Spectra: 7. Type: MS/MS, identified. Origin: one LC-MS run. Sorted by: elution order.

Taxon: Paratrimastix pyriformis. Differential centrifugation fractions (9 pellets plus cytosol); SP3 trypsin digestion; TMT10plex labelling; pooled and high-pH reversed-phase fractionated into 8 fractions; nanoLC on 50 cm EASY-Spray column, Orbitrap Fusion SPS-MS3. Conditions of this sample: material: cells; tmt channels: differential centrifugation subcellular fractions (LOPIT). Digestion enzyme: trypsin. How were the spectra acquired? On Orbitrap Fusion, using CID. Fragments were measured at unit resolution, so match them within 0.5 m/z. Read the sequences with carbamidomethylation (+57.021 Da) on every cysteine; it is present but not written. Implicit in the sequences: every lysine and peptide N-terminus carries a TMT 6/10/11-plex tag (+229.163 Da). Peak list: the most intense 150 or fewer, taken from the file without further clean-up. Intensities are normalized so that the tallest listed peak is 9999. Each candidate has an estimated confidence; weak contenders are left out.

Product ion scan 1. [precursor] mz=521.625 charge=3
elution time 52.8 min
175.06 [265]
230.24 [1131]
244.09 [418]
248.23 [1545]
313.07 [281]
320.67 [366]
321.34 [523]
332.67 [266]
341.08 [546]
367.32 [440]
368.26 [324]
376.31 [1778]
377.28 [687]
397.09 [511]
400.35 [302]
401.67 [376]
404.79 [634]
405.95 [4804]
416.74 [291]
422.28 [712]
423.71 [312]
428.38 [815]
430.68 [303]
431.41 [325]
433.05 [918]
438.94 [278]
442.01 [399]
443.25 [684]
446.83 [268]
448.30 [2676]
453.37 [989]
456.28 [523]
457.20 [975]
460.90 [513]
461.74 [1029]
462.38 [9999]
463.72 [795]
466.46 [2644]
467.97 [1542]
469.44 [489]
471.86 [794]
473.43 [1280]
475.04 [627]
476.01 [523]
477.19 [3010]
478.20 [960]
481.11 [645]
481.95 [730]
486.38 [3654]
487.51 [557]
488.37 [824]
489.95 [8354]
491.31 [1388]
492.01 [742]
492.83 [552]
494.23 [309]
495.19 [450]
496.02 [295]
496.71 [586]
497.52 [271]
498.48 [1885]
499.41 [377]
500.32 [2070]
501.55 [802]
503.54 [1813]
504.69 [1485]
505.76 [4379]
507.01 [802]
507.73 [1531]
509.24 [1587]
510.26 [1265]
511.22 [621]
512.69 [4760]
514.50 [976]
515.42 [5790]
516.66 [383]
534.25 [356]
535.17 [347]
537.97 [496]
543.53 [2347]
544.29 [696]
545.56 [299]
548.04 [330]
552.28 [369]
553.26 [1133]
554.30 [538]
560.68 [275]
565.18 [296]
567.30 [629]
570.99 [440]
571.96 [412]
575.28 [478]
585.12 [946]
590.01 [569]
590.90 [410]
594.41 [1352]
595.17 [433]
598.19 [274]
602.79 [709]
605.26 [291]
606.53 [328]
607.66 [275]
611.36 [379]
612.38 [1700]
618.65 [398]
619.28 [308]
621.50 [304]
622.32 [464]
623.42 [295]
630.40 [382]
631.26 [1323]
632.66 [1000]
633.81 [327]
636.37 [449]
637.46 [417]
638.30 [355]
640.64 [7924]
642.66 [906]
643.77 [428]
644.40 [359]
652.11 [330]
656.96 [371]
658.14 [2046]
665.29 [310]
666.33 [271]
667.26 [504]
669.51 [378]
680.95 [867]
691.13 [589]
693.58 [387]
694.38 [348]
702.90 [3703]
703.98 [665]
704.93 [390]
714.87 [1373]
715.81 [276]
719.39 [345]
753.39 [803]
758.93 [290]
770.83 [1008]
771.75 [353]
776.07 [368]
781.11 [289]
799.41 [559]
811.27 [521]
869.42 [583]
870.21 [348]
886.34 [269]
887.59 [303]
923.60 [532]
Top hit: HAN(+0.98)QEIYTK
Confidence: probable
Other contenders: HANQ(+0.98)EIYTK, outside chance
Modifications: deamidation on N3
Intensity explained: 25%
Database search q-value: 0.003
Source protein: Importin subunit alpha (PAPYR_148, A0ABQ8UV00)
Peaks accounted for (best match): 367.32 -> b(1) | 376.31 -> y(1) | 405.95 -> b(5)++ | 453.37 -> b(6)-H2O++ | 462.38 -> b(6)++ | 477.19 -> y(2) | 478.20 -> y(2) isotope | 505.76 -> y(6)++ | 553.26 -> b(3) | 554.30 -> b(3) isotope | 594.41 -> b(8)++ | 640.64 -> y(3) | 753.39 -> y(4) | 923.60 -> b(6)

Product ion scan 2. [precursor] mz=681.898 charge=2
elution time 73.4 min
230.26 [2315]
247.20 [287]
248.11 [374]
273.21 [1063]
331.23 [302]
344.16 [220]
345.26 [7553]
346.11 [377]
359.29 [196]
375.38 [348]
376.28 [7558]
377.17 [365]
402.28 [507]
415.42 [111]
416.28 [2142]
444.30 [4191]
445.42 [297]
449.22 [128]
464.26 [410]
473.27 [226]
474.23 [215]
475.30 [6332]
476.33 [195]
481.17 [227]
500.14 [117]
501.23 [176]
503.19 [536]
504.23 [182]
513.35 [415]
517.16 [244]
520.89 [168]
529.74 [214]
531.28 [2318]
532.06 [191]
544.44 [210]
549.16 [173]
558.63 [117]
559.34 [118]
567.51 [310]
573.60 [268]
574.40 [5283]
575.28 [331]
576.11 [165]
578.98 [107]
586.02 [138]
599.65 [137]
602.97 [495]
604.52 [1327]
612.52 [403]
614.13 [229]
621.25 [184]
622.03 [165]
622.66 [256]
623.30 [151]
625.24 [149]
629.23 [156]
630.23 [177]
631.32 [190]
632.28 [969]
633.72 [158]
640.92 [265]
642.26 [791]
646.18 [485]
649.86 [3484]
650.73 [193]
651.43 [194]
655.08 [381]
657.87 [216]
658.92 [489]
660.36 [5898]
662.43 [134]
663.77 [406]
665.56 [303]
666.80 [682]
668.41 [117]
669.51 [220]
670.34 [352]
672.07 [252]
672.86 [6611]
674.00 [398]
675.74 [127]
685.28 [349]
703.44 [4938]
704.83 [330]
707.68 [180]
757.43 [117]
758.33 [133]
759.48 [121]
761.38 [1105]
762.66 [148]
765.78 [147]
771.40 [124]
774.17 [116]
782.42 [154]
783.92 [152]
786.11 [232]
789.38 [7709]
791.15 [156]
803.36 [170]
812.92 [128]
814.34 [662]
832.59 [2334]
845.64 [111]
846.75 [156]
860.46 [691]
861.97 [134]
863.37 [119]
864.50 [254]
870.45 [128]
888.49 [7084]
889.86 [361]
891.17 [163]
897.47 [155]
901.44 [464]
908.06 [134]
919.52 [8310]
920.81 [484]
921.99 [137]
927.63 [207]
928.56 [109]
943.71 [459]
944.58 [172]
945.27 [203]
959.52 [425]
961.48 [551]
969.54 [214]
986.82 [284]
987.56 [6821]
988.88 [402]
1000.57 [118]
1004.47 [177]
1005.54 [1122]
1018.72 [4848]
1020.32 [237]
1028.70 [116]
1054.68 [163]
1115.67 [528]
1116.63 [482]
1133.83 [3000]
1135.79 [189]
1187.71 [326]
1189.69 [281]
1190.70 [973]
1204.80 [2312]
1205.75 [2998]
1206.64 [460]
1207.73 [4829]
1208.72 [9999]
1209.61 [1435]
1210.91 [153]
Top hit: DVSEQ(+0.98)VVK
Confidence: secure
Modifications: deamidation on Q5
Intensity explained: 61%
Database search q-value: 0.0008
Source protein: 40S ribosomal protein S13 (PAPYR_401, A0ABQ8V238)
Peaks accounted for: 345.26 -> b(1) | 376.28 -> y(1) | 377.17 -> y(1) isotope | 416.28 -> a(2) | 444.30 -> b(2) | 445.42 -> b(2) isotope | 475.30 -> y(2) | 476.33 -> y(2) isotope | 513.35 -> b(3)-H2O | 531.28 -> b(3) | 574.40 -> y(3) | 575.28 -> y(3) isotope | 632.28 -> a(4) | 642.26 -> b(4)-H2O | 660.36 -> b(4) | 672.86 -> parent-H2O++ | 703.44 -> y(4) | 761.38 -> a(5) | 789.38 -> b(5) | 832.59 -> y(5) | 860.46 -> a(6) | 888.49 -> b(6) | 901.44 -> y(6)-H2O | 919.52 -> y(6) | 959.52 -> a(7) | 969.54 -> b(7)-H2O | 987.56 -> b(7) | 1018.72 -> y(7)

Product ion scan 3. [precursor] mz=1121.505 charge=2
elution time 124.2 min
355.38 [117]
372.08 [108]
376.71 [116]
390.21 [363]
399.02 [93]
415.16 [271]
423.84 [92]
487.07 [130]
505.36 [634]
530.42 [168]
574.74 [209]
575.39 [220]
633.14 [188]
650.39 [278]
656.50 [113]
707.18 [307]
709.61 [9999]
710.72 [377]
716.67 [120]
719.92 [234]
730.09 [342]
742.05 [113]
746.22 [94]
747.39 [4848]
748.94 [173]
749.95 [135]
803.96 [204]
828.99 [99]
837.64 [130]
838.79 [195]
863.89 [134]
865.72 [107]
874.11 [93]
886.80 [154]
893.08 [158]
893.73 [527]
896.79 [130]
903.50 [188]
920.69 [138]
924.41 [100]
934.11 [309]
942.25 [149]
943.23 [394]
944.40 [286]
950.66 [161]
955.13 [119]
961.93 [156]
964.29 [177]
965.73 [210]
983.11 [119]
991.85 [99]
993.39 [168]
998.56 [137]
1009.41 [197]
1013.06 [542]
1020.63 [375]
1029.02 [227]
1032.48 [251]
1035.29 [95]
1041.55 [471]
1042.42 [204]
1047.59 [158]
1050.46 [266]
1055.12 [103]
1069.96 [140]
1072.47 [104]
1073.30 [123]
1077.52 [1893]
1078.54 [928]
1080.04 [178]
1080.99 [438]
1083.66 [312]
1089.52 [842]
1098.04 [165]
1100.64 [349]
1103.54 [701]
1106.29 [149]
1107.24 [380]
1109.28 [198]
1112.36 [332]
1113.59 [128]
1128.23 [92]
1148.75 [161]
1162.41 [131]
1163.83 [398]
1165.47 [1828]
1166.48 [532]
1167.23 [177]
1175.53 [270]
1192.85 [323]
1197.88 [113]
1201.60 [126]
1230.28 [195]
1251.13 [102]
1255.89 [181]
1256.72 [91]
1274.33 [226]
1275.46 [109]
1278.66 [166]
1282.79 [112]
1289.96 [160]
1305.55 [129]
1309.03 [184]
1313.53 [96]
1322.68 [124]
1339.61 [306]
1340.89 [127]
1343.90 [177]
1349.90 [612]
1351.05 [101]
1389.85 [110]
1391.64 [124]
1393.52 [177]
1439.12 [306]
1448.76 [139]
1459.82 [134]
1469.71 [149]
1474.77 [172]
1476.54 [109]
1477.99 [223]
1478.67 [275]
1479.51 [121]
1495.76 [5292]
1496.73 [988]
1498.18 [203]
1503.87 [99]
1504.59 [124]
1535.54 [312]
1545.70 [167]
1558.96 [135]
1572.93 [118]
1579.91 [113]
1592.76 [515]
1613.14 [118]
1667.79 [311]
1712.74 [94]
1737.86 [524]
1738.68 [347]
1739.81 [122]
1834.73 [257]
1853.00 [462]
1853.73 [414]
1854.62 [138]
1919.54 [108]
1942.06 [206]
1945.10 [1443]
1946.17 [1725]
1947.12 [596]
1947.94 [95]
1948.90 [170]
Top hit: NACGN(+0.98)GVFDLAWSDDSQR
Confidence: secure
Modifications: deamidation on N5
Intensity explained: 39%
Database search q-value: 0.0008
Source protein: 66 kDa stress protein (PAPYR_7078, A0ABQ8UDW7)
Peaks accounted for: 390.21 -> y(3) | 415.16 -> b(2) | 505.36 -> y(4) | 575.39 -> b(3) | 707.18 -> y(6) | 719.92 -> y(12)++ | 747.39 -> b(5) | 1032.48 -> b(8)-H2O | 1050.46 -> b(8) | 1077.52 -> y(9) | 1078.54 -> y(9) isotope | 1165.47 -> b(9) | 1166.48 -> b(9) isotope | 1175.53 -> y(10)-NH3 | 1339.61 -> y(11) | 1349.90 -> b(11) | 1351.05 -> b(11) isotope | 1478.67 -> y(13)-NH3 | 1479.51 -> y(13)-NH3 isotope | 1495.76 -> y(13) | 1496.73 -> y(13) isotope | 1592.76 -> y(14)-H2O | 1667.79 -> y(15) | 1737.86 -> b(14) | 1738.68 -> b(14) isotope | 1834.73 -> b(15)-H2O | 1853.00 -> b(15)

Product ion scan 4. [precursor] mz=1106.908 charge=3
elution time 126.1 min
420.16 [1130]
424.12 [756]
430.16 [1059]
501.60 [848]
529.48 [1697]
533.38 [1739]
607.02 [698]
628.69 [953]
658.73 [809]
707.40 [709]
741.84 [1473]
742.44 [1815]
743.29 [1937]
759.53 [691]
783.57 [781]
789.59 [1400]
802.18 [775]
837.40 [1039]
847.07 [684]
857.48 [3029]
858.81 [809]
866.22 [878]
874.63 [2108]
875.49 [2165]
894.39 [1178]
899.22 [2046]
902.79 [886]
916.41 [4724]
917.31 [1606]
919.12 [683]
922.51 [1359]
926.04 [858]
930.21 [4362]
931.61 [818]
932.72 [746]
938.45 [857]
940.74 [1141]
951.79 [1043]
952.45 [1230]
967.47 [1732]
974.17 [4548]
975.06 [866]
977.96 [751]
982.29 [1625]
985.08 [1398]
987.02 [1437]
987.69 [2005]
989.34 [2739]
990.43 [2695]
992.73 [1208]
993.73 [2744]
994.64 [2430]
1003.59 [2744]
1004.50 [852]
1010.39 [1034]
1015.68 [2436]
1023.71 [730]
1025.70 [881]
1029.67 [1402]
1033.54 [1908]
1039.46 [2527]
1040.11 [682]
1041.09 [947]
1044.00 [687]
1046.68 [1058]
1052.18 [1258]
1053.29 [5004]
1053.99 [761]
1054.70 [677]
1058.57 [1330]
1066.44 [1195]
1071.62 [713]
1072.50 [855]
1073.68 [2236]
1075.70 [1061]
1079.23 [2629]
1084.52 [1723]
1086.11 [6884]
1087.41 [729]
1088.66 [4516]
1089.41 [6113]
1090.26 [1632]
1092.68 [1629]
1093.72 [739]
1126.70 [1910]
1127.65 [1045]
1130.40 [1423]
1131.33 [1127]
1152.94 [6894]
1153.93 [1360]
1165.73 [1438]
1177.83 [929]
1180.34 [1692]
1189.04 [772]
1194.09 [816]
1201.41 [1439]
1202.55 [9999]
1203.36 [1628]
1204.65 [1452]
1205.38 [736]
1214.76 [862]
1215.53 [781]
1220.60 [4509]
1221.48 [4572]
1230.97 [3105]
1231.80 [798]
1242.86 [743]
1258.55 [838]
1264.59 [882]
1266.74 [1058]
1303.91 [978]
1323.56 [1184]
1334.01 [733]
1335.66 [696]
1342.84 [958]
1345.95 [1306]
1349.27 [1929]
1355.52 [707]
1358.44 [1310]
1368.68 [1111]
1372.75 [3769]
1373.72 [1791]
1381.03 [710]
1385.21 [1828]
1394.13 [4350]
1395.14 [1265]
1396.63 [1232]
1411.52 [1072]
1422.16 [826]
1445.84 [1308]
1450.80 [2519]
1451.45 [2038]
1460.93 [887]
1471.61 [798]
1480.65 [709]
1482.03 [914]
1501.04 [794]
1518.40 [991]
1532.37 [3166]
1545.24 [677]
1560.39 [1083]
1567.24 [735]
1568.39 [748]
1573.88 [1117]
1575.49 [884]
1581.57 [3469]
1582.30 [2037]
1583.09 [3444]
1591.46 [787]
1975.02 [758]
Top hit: TVVVMDDNPGDKEFVAQVGPSAALYTH
Confidence: secure
Modifications: only the fixed ones
Intensity explained: 31%
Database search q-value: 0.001
Source protein: Long chain acyl-CoA synthetase 7 (PAPYR_4319, A0ABQ8UPX8)
Peaks accounted for: 420.16 -> y(3) | 430.16 -> b(2) | 529.48 -> b(3) | 533.38 -> y(4) | 759.53 -> b(5) | 874.63 -> b(6) | 916.41 -> y(9) | 917.31 -> y(9) isotope | 930.21 -> b(13)++ | 974.17 -> y(16)++ | 989.34 -> b(7) | 1003.59 -> b(14)++ | 1015.68 -> y(10) | 1044.00 -> b(15)-H2O++ | 1053.29 -> b(15)++ | 1088.66 -> b(16)++ | 1152.94 -> b(17)++ | 1165.73 -> y(20)++ | 1202.55 -> b(18)++ | 1214.76 -> y(12) or y(21)-NH3++ | 1230.97 -> b(19)++ | 1355.52 -> b(11)-NH3 | 1358.44 -> b(22)++ | 1372.75 -> b(11) | 1373.72 -> b(11) isotope | 1394.13 -> b(23)++ | 1582.30 -> b(26)++

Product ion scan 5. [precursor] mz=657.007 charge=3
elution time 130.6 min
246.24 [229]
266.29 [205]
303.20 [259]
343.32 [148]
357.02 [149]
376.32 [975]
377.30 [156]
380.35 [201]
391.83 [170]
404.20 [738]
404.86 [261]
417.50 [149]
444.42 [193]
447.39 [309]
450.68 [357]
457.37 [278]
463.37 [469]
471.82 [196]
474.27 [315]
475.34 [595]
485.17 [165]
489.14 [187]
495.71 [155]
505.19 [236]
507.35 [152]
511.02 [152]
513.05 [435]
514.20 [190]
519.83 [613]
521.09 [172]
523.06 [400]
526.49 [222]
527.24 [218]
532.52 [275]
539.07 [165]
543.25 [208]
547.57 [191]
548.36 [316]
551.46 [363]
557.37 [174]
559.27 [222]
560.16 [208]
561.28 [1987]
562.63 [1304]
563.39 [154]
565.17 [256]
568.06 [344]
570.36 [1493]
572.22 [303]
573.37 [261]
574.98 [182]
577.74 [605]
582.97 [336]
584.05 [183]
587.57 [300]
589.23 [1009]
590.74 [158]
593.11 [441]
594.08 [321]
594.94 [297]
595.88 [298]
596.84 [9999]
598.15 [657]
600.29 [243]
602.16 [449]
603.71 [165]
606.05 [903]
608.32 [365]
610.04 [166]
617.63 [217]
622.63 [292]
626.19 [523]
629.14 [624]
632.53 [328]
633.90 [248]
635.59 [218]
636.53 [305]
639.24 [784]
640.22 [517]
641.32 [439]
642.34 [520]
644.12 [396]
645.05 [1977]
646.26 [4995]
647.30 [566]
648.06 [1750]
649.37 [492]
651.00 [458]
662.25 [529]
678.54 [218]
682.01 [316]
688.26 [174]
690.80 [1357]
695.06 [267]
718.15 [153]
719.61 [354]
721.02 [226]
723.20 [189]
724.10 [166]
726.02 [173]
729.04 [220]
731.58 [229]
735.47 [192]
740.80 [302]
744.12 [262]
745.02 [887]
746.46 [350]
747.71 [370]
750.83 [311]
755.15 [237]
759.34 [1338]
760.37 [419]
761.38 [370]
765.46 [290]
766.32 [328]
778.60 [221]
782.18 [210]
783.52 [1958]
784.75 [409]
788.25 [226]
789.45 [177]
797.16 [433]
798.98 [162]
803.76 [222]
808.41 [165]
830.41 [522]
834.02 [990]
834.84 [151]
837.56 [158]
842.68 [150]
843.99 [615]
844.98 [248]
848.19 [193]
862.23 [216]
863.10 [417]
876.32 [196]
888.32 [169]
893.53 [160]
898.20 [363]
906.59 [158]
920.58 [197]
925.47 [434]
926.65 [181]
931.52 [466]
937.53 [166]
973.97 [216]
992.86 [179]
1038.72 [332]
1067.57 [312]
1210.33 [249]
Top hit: LTSAYCLTALGNATFH
Confidence: secure
Modifications: only the fixed ones
Intensity explained: 41%
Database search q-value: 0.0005
Source protein: Eukaryotic translation initiation factor 6 (EIF6, A0ABQ8UQ46)
Peaks accounted for: 303.20 -> y(2) | 404.20 -> y(3) | 561.28 -> b(8)-H2O++ | 570.36 -> b(8)++ | 589.23 -> y(5) | 596.84 -> b(9)-H2O++ | 606.05 -> b(9)++ | 646.26 -> y(6) | 647.30 -> y(6) isotope | 690.80 -> b(11)++ | 759.34 -> y(7) | 760.37 -> y(7) isotope | 765.46 -> b(5) | 783.52 -> b(13)++ | 830.41 -> y(8) | 834.02 -> b(14)++ | 925.47 -> b(6) | 926.65 -> b(6) isotope | 931.52 -> y(9)

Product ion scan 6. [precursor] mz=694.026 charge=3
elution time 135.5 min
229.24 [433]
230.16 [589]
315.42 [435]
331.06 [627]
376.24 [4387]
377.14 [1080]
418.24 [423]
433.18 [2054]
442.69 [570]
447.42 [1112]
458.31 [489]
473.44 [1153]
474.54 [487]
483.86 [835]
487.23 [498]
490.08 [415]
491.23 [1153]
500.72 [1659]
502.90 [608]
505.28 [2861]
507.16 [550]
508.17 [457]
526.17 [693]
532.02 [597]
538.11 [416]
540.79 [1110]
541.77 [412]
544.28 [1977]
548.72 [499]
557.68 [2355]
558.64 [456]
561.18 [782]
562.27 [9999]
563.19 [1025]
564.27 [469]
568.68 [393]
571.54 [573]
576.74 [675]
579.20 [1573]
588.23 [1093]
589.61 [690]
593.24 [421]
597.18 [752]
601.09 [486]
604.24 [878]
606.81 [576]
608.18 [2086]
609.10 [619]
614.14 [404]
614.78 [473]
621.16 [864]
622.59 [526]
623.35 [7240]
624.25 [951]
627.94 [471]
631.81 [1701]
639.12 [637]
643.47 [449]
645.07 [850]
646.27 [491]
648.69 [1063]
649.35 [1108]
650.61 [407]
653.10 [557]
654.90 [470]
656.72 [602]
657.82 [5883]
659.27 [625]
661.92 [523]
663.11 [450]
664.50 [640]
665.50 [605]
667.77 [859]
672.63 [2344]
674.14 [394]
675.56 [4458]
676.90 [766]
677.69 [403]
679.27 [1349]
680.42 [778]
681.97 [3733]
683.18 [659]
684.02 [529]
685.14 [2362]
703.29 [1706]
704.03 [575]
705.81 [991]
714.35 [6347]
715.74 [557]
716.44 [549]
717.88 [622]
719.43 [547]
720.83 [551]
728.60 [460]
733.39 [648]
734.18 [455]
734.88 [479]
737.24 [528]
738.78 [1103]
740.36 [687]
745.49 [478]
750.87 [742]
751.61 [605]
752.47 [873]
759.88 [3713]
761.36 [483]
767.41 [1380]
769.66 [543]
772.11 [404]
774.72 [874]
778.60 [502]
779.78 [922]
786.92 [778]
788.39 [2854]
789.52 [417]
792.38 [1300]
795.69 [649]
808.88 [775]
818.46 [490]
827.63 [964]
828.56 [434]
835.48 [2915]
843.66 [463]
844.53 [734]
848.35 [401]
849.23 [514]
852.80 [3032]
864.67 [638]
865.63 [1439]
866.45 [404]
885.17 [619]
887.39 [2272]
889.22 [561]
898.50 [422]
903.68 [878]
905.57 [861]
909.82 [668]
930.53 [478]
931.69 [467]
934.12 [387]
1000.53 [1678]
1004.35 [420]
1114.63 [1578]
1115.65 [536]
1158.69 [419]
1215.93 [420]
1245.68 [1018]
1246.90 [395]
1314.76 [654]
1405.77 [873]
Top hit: GWDQ(+0.98)GLLNMCIGEK
Confidence: probable
Modifications: deamidation on Q4
Intensity explained: 38%
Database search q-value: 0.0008
Source protein: peptidylprolyl isomerase (PAPYR_3226, A0ABQ8UN35)
Peaks accounted for: 376.24 -> y(1) | 377.14 -> y(1) isotope | 483.86 -> y(6)++ | 500.72 -> b(7)++ | 505.28 -> y(2) | 540.79 -> y(7)++ | 544.28 -> y(3)-H2O | 557.68 -> b(8)++ | 562.27 -> y(3) | 563.19 -> y(3) isotope | 588.23 -> b(3) | 623.35 -> b(9)++ | 675.56 -> y(4) | 703.29 -> b(10)++ | 759.88 -> b(11)++ | 788.39 -> b(12)++ | 835.48 -> y(5) | 852.80 -> b(13)++ | 887.39 -> b(6) | 1000.53 -> b(7) | 1114.63 -> b(8) | 1115.65 -> b(8) isotope | 1245.68 -> b(9) | 1405.77 -> b(10)

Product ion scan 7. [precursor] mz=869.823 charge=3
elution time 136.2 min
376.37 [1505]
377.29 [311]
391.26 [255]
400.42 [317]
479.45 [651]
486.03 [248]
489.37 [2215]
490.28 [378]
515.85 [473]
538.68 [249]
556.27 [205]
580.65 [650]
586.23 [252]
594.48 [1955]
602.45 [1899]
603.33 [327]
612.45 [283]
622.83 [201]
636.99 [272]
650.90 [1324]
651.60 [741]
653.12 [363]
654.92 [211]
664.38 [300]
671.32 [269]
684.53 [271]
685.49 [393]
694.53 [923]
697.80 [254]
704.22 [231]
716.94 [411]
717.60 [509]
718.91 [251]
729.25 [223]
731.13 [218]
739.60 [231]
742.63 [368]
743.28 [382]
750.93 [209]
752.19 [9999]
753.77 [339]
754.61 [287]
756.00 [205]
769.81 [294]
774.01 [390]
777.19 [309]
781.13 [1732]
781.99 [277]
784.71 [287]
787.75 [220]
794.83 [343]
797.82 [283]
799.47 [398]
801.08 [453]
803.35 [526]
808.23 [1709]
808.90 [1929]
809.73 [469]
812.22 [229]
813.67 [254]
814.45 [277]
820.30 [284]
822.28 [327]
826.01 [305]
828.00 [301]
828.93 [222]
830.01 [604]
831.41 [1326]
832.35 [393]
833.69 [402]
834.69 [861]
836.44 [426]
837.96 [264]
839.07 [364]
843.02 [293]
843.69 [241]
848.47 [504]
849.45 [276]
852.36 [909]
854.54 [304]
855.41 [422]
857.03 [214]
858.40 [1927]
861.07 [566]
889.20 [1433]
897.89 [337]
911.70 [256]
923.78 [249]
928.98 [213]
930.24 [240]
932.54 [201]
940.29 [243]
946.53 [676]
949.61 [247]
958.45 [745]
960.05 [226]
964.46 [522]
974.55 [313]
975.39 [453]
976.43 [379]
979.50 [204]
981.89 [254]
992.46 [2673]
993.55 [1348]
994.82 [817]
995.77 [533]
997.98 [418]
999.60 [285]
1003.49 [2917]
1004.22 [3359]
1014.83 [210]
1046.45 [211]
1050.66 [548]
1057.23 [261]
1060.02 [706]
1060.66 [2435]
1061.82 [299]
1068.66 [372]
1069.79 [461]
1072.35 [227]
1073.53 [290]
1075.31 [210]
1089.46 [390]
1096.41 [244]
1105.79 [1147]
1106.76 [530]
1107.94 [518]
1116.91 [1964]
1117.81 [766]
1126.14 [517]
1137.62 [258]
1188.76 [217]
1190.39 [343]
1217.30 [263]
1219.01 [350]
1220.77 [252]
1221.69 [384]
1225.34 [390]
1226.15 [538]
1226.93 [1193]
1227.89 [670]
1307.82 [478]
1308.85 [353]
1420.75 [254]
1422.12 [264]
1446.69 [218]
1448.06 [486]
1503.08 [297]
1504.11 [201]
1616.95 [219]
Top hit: QKIETELSDICN(+0.98)DILK
Confidence: probable
Modifications: deamidation on N12
Intensity explained: 36%
Source protein: 14-3-3 protein epsilon (PAPYR_2795, A0ABQ8UP39)
Peaks accounted for: 376.37 -> y(1) | 377.29 -> y(1) isotope | 489.37 -> y(2) | 490.28 -> y(2) isotope | 594.48 -> b(6)++ | 602.45 -> y(3) | 603.33 -> y(3) isotope | 650.90 -> b(7)++ | 694.53 -> b(8)++ | 752.19 -> b(9)++ | 808.90 -> b(10)++ | 992.46 -> y(6) | 993.55 -> y(6) isotope | 1003.49 -> b(13)++ | 1105.79 -> y(7) | 1106.76 -> y(7) isotope | 1116.91 -> b(15)++ or y(15)-H2O++ | 1420.75 -> y(10)